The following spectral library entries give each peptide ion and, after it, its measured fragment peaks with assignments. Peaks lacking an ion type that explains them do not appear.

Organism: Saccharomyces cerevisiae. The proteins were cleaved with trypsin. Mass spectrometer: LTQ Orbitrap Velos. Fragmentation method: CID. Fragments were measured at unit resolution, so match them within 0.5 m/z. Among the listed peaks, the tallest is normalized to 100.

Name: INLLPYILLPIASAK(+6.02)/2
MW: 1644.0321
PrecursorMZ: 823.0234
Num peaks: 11
341.40 39 b3
454.46 49 b4
592.51 28 y6
653.28 14 y12++
705.73 15 y7
709.69 15 y13++
931.85 10 y9
940.81 17 b8
1094.89 16 y10
1191.98 100 y11
1192.83 66 y11 iso1
Confidence: 0.99